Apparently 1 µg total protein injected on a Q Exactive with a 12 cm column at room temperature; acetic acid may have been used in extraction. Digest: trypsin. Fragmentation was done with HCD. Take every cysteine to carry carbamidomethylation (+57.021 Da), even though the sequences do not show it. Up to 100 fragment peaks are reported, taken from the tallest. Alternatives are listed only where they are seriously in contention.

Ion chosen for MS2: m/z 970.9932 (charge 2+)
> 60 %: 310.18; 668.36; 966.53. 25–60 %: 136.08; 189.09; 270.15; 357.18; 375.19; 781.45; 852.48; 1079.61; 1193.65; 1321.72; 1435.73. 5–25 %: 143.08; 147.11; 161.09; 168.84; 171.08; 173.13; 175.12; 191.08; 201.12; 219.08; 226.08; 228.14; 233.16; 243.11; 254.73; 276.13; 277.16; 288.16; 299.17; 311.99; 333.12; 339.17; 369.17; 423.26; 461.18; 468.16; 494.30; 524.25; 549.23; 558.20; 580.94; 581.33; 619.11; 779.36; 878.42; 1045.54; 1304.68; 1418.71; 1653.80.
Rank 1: STVSMNQNLNAISSAIYK
Confidence in the match: very strong
Matched intensity: 80% | Backbone bonds with an ion: 16 of 17 | Neutral mass: 1939.972 Da
Peak identities: 147.11 (y1+ +K); 310.18 (y2+ +Y); 423.26 (y3+ +I); 494.30 (y4+ +A); 581.33 (y5+ +S); 668.36 (y6+ +S); 781.45 (y7+ +I); 852.48 (y8+ +A); 966.53 (y9+ +N); 1079.61 (y10+ +L); 1193.65 (y11+ +N); 1321.72 (y12+ +Q); 1435.73 (y13+ +N); 1653.80 (y15+ +SM); 189.09 (b2+ +ST); 288.16 (b3+ +V); 375.19 (b4+ +S); 1304.68 (y12-NH3+); 1418.71 (y13-NH3+); 171.08 (b2-H2O+); 270.15 (b3-H2O+); 357.18 (b4-H2O+); 161.09 (a2+); 173.13 (internal-TV-CO); 191.08 (internal-SM-CO); 201.12 (internal-TV); 219.08 (internal-SM); 228.14 (internal-NL); 243.11 (internal-NQ); 277.16 (internal-IY); 299.17 (internal-LNA); 333.12 (internal-SMN); 136.08 (Imm-Y)